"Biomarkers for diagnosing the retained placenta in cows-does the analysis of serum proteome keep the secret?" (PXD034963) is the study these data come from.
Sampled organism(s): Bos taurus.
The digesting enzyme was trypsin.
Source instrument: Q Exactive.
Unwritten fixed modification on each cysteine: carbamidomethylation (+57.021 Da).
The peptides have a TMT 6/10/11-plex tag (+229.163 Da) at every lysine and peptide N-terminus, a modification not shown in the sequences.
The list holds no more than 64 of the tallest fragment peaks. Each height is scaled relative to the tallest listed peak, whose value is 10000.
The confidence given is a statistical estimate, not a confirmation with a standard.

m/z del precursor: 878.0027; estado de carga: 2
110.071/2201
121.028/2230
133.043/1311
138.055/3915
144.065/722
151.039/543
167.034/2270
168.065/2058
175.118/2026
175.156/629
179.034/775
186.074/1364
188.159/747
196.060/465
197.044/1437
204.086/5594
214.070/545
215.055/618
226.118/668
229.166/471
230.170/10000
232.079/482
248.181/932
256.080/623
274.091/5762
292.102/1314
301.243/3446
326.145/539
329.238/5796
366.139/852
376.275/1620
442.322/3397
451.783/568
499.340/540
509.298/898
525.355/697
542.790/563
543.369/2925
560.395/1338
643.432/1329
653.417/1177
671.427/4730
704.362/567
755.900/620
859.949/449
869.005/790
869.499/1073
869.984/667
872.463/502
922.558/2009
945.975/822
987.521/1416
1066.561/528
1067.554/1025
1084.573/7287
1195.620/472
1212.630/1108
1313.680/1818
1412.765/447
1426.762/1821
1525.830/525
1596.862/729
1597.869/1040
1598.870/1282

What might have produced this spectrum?
1. VLTQPPSVSGSLGQR (confidence 99%)

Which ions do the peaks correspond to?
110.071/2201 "unknown"
121.028/2230 "unknown"
133.043/1311 "unknown"
138.055/3915 "unknown"
144.065/722 "unknown"
151.039/543 "unknown"
167.034/2270 "unknown"
168.065/2058 "unknown"
175.118/2026 "y1"
175.156/629 "unknown"
179.034/775 "unknown"
186.074/1364 "unknown"
188.159/747 "unknown"
196.060/465 "unknown"
197.044/1437 "unknown"
204.086/5594 "unknown"
214.070/545 "unknown"
215.055/618 "unknown"
226.118/668 "internal-QP"
229.166/471 "unknown"
230.170/10000 "intact tag"
232.079/482 "unknown"
248.181/932 "unknown"
256.080/623 "unknown"
274.091/5762 "unknown"
292.102/1314 "unknown"
301.243/3446 "a1"
326.145/539 "unknown"
329.238/5796 "b1"
366.139/852 "unknown"
376.275/1620 "unknown"
442.322/3397 "b2"
451.783/568 "unknown"
499.340/540 "unknown"
509.298/898 "unknown"
525.355/697 "b3-H2O"
542.790/563 "y11++"
543.369/2925 "b3"
560.395/1338 "unknown"
643.432/1329 "a4"
653.417/1177 "b4-H2O"
671.427/4730 "b4"
704.362/567 "y7"
755.900/620 "unknown"
859.949/449 "unknown"
869.005/790 "unknown"
869.499/1073 "unknown"
869.984/667 "unknown"
872.463/502 "y9-H2O"
922.558/2009 "unknown"
945.975/822 "unknown"
987.521/1416 "y10"
1066.561/528 "y11-H2O"
1067.554/1025 "y11-NH3"
1084.573/7287 "y11"
1195.620/472 "unknown"
1212.630/1108 "y12"
1313.680/1818 "y13"
1412.765/447 "unknown"
1426.762/1821 "y14"
1525.830/525 "unknown"
1596.862/729 "unknown"
1597.869/1040 "unknown"
1598.870/1282 "unknown"

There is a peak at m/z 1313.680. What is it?
For m/z 1313.680, the assignment is y13: the last 13 residues (TQPPSVSGSLGQR), charge 1+.